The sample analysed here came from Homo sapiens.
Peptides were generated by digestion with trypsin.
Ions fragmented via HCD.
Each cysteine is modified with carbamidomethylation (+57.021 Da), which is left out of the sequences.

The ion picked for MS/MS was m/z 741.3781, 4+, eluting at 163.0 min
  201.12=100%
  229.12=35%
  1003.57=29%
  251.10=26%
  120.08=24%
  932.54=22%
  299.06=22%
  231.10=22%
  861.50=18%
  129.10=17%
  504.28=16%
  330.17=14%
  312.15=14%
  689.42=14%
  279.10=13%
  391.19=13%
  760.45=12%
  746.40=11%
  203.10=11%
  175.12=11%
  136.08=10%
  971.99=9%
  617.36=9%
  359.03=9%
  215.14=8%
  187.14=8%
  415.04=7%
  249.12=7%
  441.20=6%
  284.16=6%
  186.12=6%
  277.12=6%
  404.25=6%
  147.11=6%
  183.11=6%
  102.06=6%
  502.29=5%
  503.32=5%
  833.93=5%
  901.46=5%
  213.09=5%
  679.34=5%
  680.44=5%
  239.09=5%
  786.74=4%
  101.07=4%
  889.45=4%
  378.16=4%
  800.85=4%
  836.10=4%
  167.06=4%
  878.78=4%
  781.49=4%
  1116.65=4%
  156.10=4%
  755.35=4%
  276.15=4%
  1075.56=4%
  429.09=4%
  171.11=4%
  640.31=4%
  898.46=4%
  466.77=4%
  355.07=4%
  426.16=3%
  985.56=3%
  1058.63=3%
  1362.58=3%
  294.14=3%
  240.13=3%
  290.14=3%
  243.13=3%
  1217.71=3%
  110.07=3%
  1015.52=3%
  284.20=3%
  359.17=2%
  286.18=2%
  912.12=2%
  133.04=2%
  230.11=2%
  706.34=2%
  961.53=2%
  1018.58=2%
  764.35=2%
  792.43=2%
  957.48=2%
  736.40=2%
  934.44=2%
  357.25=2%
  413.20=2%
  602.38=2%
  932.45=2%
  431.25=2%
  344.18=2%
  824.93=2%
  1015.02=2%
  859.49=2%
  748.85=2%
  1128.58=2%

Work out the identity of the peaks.
147.11 → y1 +K
276.15 → y2 +E
404.25 → y3 +K
503.32 → y4 +V
602.38 → y5 +V
689.42 → y6 +S
760.45 → y7 +A
861.50 → y8 +T
431.25 → y8++
932.54 → y9 +A
466.77 → y9++
1003.57 → y10 +A
502.29 → y10++
1116.65 → y11 +I
1217.71 → y12 +T
901.46 → y17++
1015.02 → y19++ +VQ
1128.58 → y21++ +QV
912.12 → y25+++
229.12 → b2 +DL
330.17 → b3 +T
934.44 → b8
129.10 → y1-H2O
985.56 → y10-H2O
312.15 → b3-H2O
441.20 → b4-H2O
748.85 → b13-H2O++
201.12 → a2
187.14 → int(LT-CO)
203.10 → int(TE-CO)
213.09 → int(TE-H2O)
215.14 → int(LT)
230.11 → int(TQ)
231.10 → int(TE)
249.12 → int(FT)
277.12 → int(EF)
286.18 → int(TIA)
344.18 → int(LTE)
378.16 → int(TEF)
101.07 → immonium Q
102.06 → immonium E
110.07 → immonium H
120.08 → immonium F
133.04 → immonium C(cam)
1015.52 → y19++ M+1

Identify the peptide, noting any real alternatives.
#1 DLTEFTQVVQHDTACTIAATASVVKEK (confidence 0.99)

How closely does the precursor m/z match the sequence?
The error is +2.7 ppm relative to the theoretical m/z of 741.3761.

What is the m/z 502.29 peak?
For m/z 502.29, the assignment is y10++: the last 10 residues (AATASVVKEK), charge 2+.

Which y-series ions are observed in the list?
y1, y2, y3, y4, y5, y6, y7, y8, y9, y10, y11, y12, y17, y19, y21 and y25.

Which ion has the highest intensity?
Identity of m/z 201.12: a2 - the first 2 residues (DL), charge 1+, minus CO.